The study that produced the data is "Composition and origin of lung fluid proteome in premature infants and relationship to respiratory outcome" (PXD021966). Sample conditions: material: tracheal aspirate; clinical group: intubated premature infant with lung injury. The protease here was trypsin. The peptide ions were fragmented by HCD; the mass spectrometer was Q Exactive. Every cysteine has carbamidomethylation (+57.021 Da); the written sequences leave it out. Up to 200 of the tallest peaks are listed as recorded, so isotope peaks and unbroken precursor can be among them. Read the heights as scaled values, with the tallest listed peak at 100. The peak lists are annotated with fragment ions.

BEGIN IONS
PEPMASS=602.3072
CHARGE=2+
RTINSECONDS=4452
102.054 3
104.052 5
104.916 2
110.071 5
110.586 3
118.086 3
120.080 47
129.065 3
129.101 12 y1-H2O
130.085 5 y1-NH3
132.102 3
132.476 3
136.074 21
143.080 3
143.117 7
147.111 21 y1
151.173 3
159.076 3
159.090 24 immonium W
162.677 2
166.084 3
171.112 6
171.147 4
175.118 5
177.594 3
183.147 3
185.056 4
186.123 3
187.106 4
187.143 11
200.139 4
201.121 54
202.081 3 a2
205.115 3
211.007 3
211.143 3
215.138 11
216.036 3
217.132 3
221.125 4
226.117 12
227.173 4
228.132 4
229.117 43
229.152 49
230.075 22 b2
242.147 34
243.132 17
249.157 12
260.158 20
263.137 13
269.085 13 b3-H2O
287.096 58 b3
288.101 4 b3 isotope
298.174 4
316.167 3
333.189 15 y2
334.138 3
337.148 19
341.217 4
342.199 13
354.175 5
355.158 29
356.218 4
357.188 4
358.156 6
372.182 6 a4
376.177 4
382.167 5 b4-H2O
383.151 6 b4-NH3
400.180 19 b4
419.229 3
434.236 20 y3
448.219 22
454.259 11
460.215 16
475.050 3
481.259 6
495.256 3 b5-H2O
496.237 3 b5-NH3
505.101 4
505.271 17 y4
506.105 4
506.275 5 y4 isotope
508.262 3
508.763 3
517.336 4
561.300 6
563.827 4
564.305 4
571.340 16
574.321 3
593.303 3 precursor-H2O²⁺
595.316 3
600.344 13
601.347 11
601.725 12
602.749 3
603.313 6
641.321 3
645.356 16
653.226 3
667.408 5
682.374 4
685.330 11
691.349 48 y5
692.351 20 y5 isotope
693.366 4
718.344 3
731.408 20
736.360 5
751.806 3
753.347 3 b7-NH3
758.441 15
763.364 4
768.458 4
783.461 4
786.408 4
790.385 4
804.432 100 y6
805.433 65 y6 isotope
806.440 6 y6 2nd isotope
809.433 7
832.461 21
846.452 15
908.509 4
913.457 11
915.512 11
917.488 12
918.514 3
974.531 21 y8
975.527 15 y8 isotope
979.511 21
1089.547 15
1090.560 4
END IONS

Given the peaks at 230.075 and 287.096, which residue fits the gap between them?
The gap is 57.021, which matches glycine (G), residue mass 57.021.

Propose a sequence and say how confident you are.
DNGIIWATWK
Confidence: confident, 99%
Other contenders: none in contention

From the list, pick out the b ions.
b2, b3 and b4.

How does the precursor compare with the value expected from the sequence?
The calculated m/z comes out at 602.3115, for an error of -7.1 ppm.

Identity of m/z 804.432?
m/z 804.432, ion y6, the last 6 residues (IWATWK), charge 1+.